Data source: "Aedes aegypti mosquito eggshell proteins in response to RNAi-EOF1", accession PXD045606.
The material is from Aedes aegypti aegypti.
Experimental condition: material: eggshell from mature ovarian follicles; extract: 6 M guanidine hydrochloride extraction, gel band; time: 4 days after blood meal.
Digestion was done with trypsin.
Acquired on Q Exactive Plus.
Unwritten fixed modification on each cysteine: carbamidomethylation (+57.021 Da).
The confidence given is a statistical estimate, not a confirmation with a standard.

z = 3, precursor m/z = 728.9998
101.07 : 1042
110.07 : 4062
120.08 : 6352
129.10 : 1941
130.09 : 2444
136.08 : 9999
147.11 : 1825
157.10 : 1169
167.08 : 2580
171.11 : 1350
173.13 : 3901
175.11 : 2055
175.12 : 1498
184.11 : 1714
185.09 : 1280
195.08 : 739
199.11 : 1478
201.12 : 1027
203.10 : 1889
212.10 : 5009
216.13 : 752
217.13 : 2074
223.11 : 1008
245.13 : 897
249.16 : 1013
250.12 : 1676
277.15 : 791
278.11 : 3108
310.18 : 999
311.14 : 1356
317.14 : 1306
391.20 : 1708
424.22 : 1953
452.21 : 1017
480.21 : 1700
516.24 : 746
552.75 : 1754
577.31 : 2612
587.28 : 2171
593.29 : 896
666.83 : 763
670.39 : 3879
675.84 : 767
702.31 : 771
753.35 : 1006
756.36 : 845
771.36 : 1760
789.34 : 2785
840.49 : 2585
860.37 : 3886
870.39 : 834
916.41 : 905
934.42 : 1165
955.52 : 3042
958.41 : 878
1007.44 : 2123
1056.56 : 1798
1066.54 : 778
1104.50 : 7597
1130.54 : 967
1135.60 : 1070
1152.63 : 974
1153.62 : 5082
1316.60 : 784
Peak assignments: imm Y at 136.08, y9 at 1104.50, imm F at 120.08, int NP at 212.10, y7 at 860.37, int NY at 278.11, y6 at 789.34, y1-NH3 at 130.09, y4 at 587.28, y8 at 1007.44, int PF-CO at 217.13, a2 at 175.11, y3 at 424.22, y1-H2O at 129.10, b2 at 203.10, y1 at 147.11, y9²⁺ at 552.75, int NP-CO at 184.11, int NYL at 391.20, b4 at 480.21, int NY-CO at 250.12, b3 at 317.14, b2-H2O at 185.09, a4 at 452.21, int YL-CO at 249.16, y2 at 310.18, int PF at 245.13, b5 at 593.29, b6 at 756.36, b7 at 870.39, int YL at 277.15, y5 at 702.31
Best match: TTNYLYNPNPFASDYNYK, almost certain, 99%
Elemental formula: C101H137N23O32 | Calculated mass: 2183.9800 Da | Error: -1.1 ppm | Matched intensity: 59% | Bonds covered: 15 of 17 | Observed mass: 2183.978 Da | Residues whose order the peaks leave open: P8-N9